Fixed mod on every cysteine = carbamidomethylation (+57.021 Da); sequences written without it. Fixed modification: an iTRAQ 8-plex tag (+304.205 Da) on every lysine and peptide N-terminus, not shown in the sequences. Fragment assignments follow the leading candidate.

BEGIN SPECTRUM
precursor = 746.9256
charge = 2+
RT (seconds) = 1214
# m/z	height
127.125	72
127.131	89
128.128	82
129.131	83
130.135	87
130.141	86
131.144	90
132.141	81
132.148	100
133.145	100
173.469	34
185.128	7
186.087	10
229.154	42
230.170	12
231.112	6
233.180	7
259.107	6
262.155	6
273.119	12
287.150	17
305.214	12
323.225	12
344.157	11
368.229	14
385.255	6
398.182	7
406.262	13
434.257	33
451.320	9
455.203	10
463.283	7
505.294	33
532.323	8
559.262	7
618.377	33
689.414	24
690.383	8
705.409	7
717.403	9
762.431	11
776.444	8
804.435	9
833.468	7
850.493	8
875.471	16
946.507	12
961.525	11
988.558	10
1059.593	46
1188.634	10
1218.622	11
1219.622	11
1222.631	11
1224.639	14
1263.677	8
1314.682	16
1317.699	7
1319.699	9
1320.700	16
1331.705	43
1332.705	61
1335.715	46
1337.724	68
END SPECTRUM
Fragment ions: 229.154 -> y2 | 385.255 -> y3 | 532.323 -> y4 | 717.403 -> y6 | 804.435 -> y7 | 875.471 -> y8 | 988.558 -> y9 | 1059.593 -> y10 | 434.257 -> b1 | 505.294 -> b2 | 618.377 -> b3 | 689.414 -> b4 | 776.444 -> b5 | 833.468 -> b6 | 961.525 -> b7 | 368.229 -> y3-NH3 | 406.262 -> a1 | 305.214 -> whole tag
Candidate: EALASGQFRPL (prob. 0.99)
Modified residues: only the fixed ones | Monoisotopic mass: 1491.8352 Da | Error: +0.9 ppm | Bond coverage: 9 of 10 | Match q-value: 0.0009 | Source protein: Elongation factor 3A (YEF3, P16521) | Taxon: Saccharomyces cerevisiae | Specificity: one end was not made by the enzyme

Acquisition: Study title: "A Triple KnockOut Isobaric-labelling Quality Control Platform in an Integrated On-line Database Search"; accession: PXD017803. The sample originates from Saccharomyces cerevisiae. Yeast digests labelled with TMTpro following the SL-TMT protocol; analysed on Orbitrap Fusion/Fusion Lumos by real-time search SPS-MS3 or high-resolution MS2. enzyme=trypsin. Frag. method: HCD.